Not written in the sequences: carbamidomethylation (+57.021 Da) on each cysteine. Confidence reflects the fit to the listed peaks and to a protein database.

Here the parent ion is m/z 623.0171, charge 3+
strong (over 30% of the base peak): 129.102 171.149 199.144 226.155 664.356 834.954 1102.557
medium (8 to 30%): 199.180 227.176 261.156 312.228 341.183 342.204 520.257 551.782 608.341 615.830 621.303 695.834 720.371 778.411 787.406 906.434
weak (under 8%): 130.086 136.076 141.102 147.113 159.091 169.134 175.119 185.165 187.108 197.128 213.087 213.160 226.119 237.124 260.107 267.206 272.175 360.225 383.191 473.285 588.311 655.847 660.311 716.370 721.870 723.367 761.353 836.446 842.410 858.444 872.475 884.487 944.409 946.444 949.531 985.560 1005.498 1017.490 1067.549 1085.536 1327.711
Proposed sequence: VVLLDPKPVAN[Deamidated]VTCVNK
Confidence in the match: 99%
Formula: C83H143N21O25S | Error: +0.5 ppm | Source protein: Mucin-5B (MUC5B, Q9HC84) | Position in protein: 5036-5052 | Organism: Homo sapiens | Precursor neutral mass: 1866.029 Da
Labelled peaks: 1102.557 [y10], 171.149 [a2], 199.144 [b2], 226.155 [internal-PK], 129.102 [y1-H2O], 664.356 [y12^2], 834.954 [y15^2], 621.303 [y5], 199.180 [internal-LL-CO], 551.782 [y10^2], 906.434 [y8], 312.228 [b3], 261.156 [y2], 227.176 [internal-LL], 720.371 [y6], 341.183 [internal-DPK], 342.204 [internal-LLD], 778.411 [y14^2], 615.830 [y11^2], 608.341 [internal-PKPVAN[Deamidated]], 520.257 [y4], 884.487 [y16^2], 721.870 [y13^2], 147.113 [y1], 1327.711 [y12], 185.165 [internal-VL-CO], 169.134 [internal-PV-CO], 197.128 [internal-PV], 1005.498 [y9], 213.160 [internal-VL], 260.107 [internal-CV], 360.225 [y3], 1085.536 [y10-NH3], 213.087 [internal-DP], 130.086 [y1-NH3], 383.191 [internal-PVAN[Deamidated]], 655.847 [y12-NH3^2]

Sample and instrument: Sample organism: Homo sapiens. The sample: material: lung tissue; clinical group: lung adenocarcinoma tumor; method: nanoLC-MS/MS, Q Exactive Plus, data-dependent, label-free. The proteins were cleaved with trypsin. Frag. method: HCD.